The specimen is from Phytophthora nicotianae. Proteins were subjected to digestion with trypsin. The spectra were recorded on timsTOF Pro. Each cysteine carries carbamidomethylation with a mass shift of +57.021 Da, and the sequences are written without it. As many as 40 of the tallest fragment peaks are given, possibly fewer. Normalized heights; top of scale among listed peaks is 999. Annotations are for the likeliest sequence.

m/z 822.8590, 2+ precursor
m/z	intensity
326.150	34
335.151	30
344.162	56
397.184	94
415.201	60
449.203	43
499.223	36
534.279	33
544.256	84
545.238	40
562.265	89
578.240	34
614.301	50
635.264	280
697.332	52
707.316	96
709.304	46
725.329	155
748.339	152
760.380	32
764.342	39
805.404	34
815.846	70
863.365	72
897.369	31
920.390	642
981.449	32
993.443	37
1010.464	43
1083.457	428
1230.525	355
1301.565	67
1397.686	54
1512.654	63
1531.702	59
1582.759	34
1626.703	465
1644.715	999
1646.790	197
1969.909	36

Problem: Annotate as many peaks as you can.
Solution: y2 +CR 335.151, y3 +N 449.203, y4 +E 578.240, y5 +G 635.264, y6 +L 748.339, y7 +D 863.365, y8 +G 920.390, y9 +Y 1083.457, y10 +F 1230.525, y11 +A 1301.565, b4 344.162, b5 +A 415.201, b6 +F 562.265, b7 +Y 725.329, b9 +GD 897.369, b10 +L 1010.464, y13-18 1512.654, b4-18 326.150, b5-18 397.184, b6-18 544.256, b6-17 545.238, b7-18 707.316, b8-18 764.342, b10-17 993.443, a7 697.332, prec 1644.715

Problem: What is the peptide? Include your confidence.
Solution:
1) GGQTAFYGDLGENCR (firm)

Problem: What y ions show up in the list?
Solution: y2, y3, y4, y5, y6, y7, y8, y9, y10 and y11.

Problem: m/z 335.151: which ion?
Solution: The peak at m/z 335.151 is y2: the last 2 residues (CR), charge 1+.

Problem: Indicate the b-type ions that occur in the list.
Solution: b4, b5, b6, b7, b9 and b10.